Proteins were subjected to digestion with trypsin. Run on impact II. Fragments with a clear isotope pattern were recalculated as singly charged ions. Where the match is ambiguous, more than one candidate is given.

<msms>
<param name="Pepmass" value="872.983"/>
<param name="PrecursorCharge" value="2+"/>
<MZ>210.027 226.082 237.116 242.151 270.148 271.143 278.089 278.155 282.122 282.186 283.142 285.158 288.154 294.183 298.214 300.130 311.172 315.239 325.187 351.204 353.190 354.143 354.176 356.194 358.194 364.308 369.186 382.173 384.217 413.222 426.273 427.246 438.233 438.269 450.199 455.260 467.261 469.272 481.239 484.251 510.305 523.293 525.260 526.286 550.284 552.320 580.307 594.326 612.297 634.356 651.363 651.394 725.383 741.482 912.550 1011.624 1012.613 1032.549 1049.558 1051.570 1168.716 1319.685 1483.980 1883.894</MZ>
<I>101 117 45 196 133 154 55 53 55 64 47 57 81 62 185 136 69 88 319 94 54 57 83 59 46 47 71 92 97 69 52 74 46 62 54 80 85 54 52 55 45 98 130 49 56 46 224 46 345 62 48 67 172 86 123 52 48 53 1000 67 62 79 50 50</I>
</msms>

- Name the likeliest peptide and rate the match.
  1) ALLQNGVPNILSSSGFK, probability 99%

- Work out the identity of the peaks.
  294.183 (y2), 351.204 (y3), 438.233 (y4), 525.260 (y5), 612.297 (y6), 725.383 (y7), 1049.558 (y10), 1319.685 (y13), 298.214 (b3), 426.273 (b4), 1032.549 (y10-NH3), 594.326 (y12-H2O++), 523.293 (b5-NH3), 580.307 (b6-NH3), 242.151 (int. LQ), 288.154 (int. LSS), 300.130 (int. QNG), 311.172 (int. VPN), 325.187 (int. PNI), 356.194 (int. LQN), 438.269 (int. PNIL)

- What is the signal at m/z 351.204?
  The peak at m/z 351.204 is y3: the last 3 residues (GFK), charge 1+.

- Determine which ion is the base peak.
  m/z 1049.558 is identified as y10, representing the last 10 residues (PNILSSSGFK), charge 1+.